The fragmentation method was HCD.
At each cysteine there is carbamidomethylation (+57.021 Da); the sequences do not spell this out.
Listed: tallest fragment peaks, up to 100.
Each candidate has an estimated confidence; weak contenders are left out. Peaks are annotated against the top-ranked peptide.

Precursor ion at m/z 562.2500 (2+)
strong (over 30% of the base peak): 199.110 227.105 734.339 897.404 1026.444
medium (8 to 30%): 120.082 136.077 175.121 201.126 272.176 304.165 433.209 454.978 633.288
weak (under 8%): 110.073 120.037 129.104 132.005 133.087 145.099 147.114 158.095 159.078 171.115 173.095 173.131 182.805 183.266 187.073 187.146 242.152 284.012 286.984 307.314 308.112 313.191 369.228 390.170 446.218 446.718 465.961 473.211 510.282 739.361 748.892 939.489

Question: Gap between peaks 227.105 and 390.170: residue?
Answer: Between the peaks lies a gap of 163.065, matching tyrosine (Y), for which the residue mass is 163.063.

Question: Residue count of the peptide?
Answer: Number of residues: 9.

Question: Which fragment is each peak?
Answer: 175.121 y1, 304.165 y2, 433.209 y3, 633.288 y5, 734.339 y6, 897.404 y7, 1026.444 y8, 227.105 b2, 390.170 b3, 158.095 y1-NH3, 473.211 b4-H2O, 199.110 a2, 145.099 int. TA-CO, 173.095 int. TA, 136.077 imm(Y)

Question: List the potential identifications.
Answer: PEYTAEEER (prob. 99%)